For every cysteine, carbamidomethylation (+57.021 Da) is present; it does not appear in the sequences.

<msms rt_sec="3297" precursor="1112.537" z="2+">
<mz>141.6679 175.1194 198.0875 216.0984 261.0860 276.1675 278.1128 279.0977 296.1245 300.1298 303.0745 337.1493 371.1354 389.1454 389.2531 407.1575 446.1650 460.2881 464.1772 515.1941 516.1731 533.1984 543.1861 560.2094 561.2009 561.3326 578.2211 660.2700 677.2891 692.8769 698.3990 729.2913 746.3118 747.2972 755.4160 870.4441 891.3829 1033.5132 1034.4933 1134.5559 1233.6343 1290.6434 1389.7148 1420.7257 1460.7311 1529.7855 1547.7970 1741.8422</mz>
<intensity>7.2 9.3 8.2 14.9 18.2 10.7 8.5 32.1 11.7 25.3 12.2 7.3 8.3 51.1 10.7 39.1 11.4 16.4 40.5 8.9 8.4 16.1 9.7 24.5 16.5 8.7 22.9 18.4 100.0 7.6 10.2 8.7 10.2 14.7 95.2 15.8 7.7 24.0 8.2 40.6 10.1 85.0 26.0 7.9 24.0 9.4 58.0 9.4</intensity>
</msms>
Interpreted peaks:
175.1194 → y1
198.0875 → int. SQ-H2O
216.0984 → int. SQ
261.0860 → b2-H2O
276.1675 → y2
279.0977 → b2
300.1298 → int. QGN
389.1454 → b3-H2O
389.2531 → y3
407.1575 → b3
446.1650 → b4-H2O
460.2881 → y4
464.1772 → b4
560.2094 → b5-H2O
561.2009 → b5-NH3
561.3326 → y5
578.2211 → b5
660.2700 → b6-NH3
677.2891 → b6
698.3990 → y6
746.3118 → b7-H2O
747.2972 → b7-NH3
755.4160 → y7
870.4441 → y8
1033.5132 → y9
1134.5559 → y10
1233.6343 → y11
1290.6434 → y12
1389.7148 → y13
1529.7855 → y15-H2O
1547.7970 → y15
Sequences that fit:
1. [Formyl]-YSQGNVSAVGVTYDGHTALTR (prob. 90%)
Modified residues: formylation on the N-terminus; Formula: C95H146N28O34; Calculated mass: 2223.0556 Da; Backbone bonds with an ion: 18 of 20; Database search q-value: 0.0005; Observed mass: 2223.059 Da; Residues whose order the peaks leave open: Y1-S2, S7-A8

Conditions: Digest: trypsin. The instrument was Q Exactive HF.